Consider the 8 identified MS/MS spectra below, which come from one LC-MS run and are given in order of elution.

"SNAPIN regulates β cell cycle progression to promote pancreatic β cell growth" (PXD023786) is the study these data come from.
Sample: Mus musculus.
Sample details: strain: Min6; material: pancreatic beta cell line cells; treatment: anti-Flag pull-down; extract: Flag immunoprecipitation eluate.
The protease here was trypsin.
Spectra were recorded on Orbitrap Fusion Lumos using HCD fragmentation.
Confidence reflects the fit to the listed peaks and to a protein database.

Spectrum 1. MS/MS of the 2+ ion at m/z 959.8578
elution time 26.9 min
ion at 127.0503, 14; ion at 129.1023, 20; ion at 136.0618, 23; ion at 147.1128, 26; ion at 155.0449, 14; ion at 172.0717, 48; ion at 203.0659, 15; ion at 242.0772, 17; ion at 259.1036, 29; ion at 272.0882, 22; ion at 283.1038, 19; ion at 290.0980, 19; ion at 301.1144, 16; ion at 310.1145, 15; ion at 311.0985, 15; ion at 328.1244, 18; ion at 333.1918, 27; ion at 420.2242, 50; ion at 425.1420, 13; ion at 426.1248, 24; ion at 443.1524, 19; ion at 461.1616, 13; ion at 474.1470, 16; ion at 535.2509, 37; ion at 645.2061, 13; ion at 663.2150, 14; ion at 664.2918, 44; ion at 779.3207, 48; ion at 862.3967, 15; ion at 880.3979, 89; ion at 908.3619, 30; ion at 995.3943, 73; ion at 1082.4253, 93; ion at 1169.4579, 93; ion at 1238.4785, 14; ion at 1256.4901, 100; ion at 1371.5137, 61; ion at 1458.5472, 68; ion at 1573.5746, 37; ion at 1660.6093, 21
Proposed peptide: GNSSDSDSSSSEDEDSWK
Certainty: firm
Modifications: none
Mass error: +1.4 ppm
Backbone bonds with an ion: 16 of 17
Protein's organism: Mus musculus
Peak identities: y1-H2O (129.1023) | y1 (147.1128) | b2-NH3 (155.0449) | b2 (172.0717) | internal SD (203.0659) | b3-NH3 (242.0772) | b3 (259.1036) | internal SSD-H2O (272.0882) | internal SSD (290.0980) | b4-H2O (328.1244) | y2 (333.1918) | y3 (420.2242) | b5-H2O (443.1524) | b5 (461.1616) | y4 (535.2509) | b7-H2O (645.2061) | b7 (663.2150) | y5 (664.2918) | y6 (779.3207) | y7 (908.3619) | y8 (995.3943) | y9 (1082.4253) | y10 (1169.4579) | y11-H2O (1238.4785) | y11 (1256.4901) | y12 (1371.5137) | y13 (1458.5472) | y14 (1573.5746) | y15 (1660.6093)

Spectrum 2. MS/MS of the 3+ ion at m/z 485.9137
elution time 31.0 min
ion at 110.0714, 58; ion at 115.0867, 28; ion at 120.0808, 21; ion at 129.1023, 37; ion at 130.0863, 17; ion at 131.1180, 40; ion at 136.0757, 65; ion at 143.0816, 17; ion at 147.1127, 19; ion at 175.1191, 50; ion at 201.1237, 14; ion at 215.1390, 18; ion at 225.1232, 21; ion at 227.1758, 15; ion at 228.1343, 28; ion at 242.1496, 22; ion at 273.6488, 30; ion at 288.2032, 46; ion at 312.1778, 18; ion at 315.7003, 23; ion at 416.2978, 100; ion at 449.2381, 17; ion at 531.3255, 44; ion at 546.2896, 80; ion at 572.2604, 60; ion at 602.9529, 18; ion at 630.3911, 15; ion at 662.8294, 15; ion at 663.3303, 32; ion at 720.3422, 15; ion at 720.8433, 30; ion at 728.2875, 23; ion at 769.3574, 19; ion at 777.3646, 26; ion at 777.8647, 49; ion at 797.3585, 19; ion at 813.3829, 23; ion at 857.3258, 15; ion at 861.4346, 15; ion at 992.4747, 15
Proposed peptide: LNVHMDSIPHHR
Certainty: firm
Modifications: none
Mass error: -0.6 ppm
Backbone bonds with an ion: 8 of 11
Protein's organism: Mus musculus
Peak identities: imm. H (110.0714) | y1 (175.1191) | y3++ (225.1232) | b2 (228.1343) | y4++ (273.6488) | y2 (312.1778) | y3 (449.2381) | y4 (546.2896) | b7 (797.3585) | y7 (861.4346) | y8 (992.4747)

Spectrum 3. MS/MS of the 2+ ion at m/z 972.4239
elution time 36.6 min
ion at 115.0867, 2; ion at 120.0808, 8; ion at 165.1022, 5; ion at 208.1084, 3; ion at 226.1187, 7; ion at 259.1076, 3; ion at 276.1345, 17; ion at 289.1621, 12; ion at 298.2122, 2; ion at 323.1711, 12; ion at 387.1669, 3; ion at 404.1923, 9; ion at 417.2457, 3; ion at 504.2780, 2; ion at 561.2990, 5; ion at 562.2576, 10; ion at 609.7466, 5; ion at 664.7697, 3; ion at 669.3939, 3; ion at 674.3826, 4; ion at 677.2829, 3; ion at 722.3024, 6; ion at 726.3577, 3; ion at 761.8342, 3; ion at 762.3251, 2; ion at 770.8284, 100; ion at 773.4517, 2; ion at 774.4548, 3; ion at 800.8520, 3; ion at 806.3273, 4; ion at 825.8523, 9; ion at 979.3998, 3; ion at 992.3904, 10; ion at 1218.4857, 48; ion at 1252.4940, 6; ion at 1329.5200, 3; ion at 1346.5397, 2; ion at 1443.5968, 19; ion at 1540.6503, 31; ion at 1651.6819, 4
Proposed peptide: FQQPPQPEGEEDASDGGR
Certainty: firm
Modifications: none
Mass error: +2.0 ppm
Backbone bonds with an ion: 11 of 17
Protein's organism: Mus musculus
Peak identities: imm. F (120.0808) | internal QP (226.1187) | b2-NH3 (259.1076) | b2 (276.1345) | y3 (289.1621) | internal QPP (323.1711) | b3-NH3 (387.1669) | b3 (404.1923) | y6 (562.2576) | y12++ (609.7466) | y13-H2O++ (664.7697) | y7 (677.2829) | y14++ (722.3024) | b6 (726.3577) | y15++ (770.8284) | y8 (806.3273) | y16-H2O++ (825.8523) | y10 (992.3904) | y12 (1218.4857) | y13-NH3 (1329.5200) | y13 (1346.5397) | y14 (1443.5968) | b14 (1540.6503) | y16-NH3 (1651.6819)

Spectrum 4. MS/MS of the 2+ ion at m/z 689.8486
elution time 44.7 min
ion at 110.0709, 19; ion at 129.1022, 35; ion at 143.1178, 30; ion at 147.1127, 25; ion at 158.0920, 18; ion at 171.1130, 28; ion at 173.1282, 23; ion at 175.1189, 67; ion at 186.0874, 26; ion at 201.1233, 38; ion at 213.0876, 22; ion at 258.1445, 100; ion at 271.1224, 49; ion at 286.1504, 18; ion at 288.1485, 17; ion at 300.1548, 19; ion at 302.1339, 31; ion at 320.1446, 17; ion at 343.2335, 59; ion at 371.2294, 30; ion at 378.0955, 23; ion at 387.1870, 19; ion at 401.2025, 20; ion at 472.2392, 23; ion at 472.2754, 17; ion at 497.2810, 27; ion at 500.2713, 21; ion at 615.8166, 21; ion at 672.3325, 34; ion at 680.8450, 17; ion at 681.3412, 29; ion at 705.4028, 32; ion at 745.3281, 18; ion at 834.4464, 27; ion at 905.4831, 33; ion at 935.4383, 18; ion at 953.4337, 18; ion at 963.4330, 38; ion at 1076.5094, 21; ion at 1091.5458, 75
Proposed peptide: MRGEAEAFAIGAR
Certainty: firm
Modifications: none
Mass error: +0.2 ppm
Backbone bonds with an ion: 8 of 12
Protein's organism: Mus musculus
Peak identities: y1-NH3 (158.0920) | y1 (175.1189) | b2-NH3 (271.1224) | y3-NH3 (286.1504) | b2 (288.1485) | y12-NH3++ (615.8166) | precursor-H2O++ (680.8450) | y7 (705.4028) | b7 (745.3281) | y8 (834.4464) | y9 (905.4831) | a9 (935.4383) | b9 (963.4330) | b10 (1076.5094) | y11 (1091.5458)

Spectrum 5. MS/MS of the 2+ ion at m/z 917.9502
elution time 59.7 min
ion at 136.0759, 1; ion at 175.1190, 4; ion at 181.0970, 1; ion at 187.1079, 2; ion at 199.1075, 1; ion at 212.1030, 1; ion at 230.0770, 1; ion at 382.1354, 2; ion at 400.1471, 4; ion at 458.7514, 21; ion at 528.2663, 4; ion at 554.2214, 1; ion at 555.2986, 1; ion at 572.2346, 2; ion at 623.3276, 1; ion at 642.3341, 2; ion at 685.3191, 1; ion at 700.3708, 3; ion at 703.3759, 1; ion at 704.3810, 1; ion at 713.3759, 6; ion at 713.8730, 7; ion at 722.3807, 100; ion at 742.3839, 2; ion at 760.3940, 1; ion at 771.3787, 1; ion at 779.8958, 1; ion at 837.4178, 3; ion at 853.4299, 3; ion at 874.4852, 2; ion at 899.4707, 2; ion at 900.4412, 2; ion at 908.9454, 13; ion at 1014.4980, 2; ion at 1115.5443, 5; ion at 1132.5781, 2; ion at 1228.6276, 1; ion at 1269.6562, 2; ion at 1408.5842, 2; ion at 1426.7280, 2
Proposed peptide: EFDPTITDGSLSGPSRR
Certainty: good
Modifications: none
Mass error: +0.1 ppm
Backbone bonds with an ion: 7 of 16
Protein's organism: Mus musculus
Peak identities: y1 (175.1190) | internal PT-H2O (181.0970) | internal PT (199.1075) | y9++ (458.7514) | internal PTITD (528.2663) | y5-NH3 (555.2986) | b5-H2O (572.2346) | y12++ (623.3276) | y6-NH3 (642.3341) | b6-H2O (685.3191) | y14-H2O++ (713.3759) | y14-NH3++ (713.8730) | y14++ (722.3807) | y15-NH3++ (771.3787) | y15++ (779.8958) | y16++ (853.4299) | y9-NH3 (899.4707) | precursor-H2O++ (908.9454) | y10-NH3 (1014.4980) | y11-NH3 (1115.5443) | y11 (1132.5781) | y12-NH3 (1228.6276) | y14-NH3 (1426.7280)

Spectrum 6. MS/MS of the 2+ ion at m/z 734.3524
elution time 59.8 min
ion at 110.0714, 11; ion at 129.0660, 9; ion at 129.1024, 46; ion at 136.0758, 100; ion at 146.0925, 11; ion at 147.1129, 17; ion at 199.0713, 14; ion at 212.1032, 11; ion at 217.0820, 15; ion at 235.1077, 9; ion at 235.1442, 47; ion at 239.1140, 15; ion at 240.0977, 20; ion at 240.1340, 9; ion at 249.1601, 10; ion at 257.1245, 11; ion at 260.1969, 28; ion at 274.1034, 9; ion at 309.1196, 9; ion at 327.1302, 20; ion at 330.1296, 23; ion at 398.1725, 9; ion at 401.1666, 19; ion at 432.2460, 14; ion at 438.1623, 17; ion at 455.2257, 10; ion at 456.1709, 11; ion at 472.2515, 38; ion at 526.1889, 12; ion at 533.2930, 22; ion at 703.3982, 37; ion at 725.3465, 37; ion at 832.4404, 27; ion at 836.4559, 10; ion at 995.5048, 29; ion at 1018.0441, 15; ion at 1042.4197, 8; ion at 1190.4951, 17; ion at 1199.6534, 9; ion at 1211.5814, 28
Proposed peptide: QQSEYEGLTGDLK
Certainty: firm
Modifications: none
Mass error: +0.9 ppm
Backbone bonds with an ion: 8 of 12
Protein's organism: Mus musculus
Peak identities: y1-H2O (129.1024) | imm. Y (136.0758) | y1 (147.1129) | internal SE-H2O (199.0713) | internal SE (217.0820) | b2-H2O (239.1140) | b2-NH3 (240.0977) | b2 (257.1245) | y2 (260.1969) | internal TGD (274.1034) | b3-NH3 (327.1302) | y4 (432.2460) | b4-NH3 (456.1709) | y5 (533.2930) | y7 (703.3982) | precursor-H2O++ (725.3465) | y8 (832.4404) | y9 (995.5048) | b11-H2O (1190.4951) | y11 (1211.5814)

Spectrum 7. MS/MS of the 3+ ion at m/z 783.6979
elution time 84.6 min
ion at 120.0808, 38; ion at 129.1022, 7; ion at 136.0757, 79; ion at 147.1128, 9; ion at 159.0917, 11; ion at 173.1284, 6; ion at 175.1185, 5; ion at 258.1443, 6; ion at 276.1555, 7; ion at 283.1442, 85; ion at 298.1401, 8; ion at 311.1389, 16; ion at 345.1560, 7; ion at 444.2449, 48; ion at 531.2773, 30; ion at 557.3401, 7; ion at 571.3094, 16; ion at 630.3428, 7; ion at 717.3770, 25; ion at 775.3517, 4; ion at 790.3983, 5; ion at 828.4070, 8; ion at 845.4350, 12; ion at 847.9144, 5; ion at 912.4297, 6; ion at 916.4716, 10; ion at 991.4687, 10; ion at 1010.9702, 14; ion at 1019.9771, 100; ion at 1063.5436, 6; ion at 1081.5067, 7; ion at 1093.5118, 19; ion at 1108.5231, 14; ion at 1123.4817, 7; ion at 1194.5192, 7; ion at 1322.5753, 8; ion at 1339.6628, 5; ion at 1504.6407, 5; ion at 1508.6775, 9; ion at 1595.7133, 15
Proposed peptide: YFGGTEDRLSC[Carbamidomethyl]FAQSVSPAEK
Certainty: firm
Modifications: carbamidomethylation on C11
Mass error: -1.0 ppm
Backbone bonds with an ion: 15 of 20
Protein's organism: Mus musculus
Peak identities: imm. F (120.0808) | y1-H2O (129.1022) | imm. Y (136.0757) | y1 (147.1128) | y2-H2O (258.1443) | y2 (276.1555) | a2 (283.1442) | internal PAE (298.1401) | b2 (311.1389) | y4 (444.2449) | y5 (531.2773) | y6 (630.3428) | y7 (717.3770) | y14++ (790.3983) | y8-NH3 (828.4070) | y8 (845.4350) | y15++ (847.9144) | y16++ (912.4297) | y9 (916.4716) | y18++ (991.4687) | y19-H2O++ (1010.9702) | y19++ (1019.9771) | y10 (1063.5436) | y20++ (1093.5118) | b13 (1504.6407)

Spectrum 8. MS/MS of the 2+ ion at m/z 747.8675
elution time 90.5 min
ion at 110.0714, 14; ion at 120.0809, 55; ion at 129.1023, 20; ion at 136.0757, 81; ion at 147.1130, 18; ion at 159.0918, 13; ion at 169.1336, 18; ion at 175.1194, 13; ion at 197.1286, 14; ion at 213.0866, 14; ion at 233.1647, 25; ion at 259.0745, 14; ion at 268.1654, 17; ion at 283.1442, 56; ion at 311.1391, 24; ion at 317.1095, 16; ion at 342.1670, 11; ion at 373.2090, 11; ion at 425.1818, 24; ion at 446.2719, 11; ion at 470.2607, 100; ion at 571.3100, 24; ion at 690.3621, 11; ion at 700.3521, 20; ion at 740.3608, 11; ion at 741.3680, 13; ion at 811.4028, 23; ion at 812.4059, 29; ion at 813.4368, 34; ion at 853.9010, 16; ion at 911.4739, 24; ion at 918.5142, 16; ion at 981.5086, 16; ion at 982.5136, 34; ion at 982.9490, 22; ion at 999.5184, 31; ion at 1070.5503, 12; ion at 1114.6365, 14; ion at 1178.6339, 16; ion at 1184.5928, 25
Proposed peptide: YFNAWLETPPEK
Certainty: firm
Modifications: none
Mass error: +0.9 ppm
Backbone bonds with an ion: 9 of 11
Protein's organism: Mus musculus
Peak identities: imm. F (120.0809) | y1-H2O (129.1023) | imm. Y (136.0757) | y1 (147.1130) | imm. W (159.0918) | a2 (283.1442) | b2 (311.1391) | y6-NH3++ (342.1670) | y3 (373.2090) | b3 (425.1818) | y4 (470.2607) | y5 (571.3100) | y6 (700.3521) | y7 (813.4368) | y8-H2O (981.5086) | y8 (999.5184) | y9 (1070.5503) | y10 (1184.5928)